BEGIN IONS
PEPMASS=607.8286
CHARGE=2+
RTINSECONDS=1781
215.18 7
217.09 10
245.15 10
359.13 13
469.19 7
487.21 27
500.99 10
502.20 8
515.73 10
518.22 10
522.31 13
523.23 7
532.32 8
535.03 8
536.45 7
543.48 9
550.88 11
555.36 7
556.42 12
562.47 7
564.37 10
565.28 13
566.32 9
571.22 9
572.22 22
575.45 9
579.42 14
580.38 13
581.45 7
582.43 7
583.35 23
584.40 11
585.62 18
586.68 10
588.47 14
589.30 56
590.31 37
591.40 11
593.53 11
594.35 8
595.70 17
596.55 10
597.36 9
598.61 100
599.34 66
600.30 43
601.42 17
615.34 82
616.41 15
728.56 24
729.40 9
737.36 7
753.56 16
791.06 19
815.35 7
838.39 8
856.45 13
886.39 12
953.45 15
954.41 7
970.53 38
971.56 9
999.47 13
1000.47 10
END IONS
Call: PFNQIPGNSLK 0.99
Modified residues: none
Theoretical neutral mass: 1213.6455 Da
Precursor mass error: -2.4 ppm
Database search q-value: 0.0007
Neutral mass: 1213.643 Da
Marked peaks: {"598.61": "precursor-H2O(2+)", "615.34": "y(6)", "970.53": "y(9)", "487.21": "b(4)", "728.56": "y(7)", "583.35": "b(5)-NH3", "953.45": "y(9)-NH3", "616.41": "y(6) isotope", "359.13": "b(3)", "856.45": "y(8)", "584.40": "b(5)-NH3 isotope", "217.09": "a(2)", "245.15": "b(2)", "518.22": "y(5)", "971.56": "y(9) isotope", "729.40": "y(7) isotope", "954.41": "y(9)-NH3 isotope", "469.19": "b(4)-H2O", "737.36": "b(7)-NH3"}

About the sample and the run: Conditions of this sample: run type: standard; material: synthetic tryptic peptide pool. Data were collected with CID fragmentation on Orbitrap Fusion ETD. Low-resolution MS/MS; allow 0.5 m/z on fragment masses. Material: synthetic peptides.